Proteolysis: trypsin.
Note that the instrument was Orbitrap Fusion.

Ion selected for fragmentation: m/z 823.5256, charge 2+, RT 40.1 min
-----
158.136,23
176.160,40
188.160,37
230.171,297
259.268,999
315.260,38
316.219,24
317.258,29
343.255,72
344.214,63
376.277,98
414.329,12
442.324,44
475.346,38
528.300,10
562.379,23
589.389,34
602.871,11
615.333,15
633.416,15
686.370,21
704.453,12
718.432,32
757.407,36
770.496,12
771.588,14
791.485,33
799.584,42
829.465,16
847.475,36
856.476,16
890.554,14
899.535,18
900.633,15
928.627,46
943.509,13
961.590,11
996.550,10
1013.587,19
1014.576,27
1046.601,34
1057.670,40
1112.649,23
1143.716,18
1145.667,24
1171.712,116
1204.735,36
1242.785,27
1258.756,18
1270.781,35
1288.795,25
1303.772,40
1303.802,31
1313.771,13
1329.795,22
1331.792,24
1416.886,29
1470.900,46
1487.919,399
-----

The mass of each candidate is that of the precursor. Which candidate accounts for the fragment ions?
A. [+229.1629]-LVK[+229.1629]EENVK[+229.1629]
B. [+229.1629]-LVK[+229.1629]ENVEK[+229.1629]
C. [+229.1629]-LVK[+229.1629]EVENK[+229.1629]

[+229.1629]-LVK[+229.1629]EENVK[+229.1629], listed as A.

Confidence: 99%
Identified fragments: 230.171: cleaved tag, 315.260: a1, 343.255: b1, 376.277: y1, 414.329: a2, 442.324: b2, 475.346: y2, 589.389: y3, 602.871: y6²⁺, 718.432: y4, 771.588: a3, 799.584: b3, 829.465: y5-H2O, 847.475: y5, 900.633: a4, 928.627: b4, 1057.670: b5, 1143.716: a6, 1171.712: b6, 1204.735: y6, 1242.785: a7, 1270.781: b7, 1303.802: y7
Probable second peptide in the scan: [+229.1629]-NPSSAAVSAASVK[+229.1629] (2+), giving 528.300: b3, 562.379: y3, 615.333: b4, 633.416: y4, 686.370: b5, 704.453: y5, 757.407: b6, 791.485: y6, 856.476: b7, 890.554: y7, 943.509: b8, 961.590: y8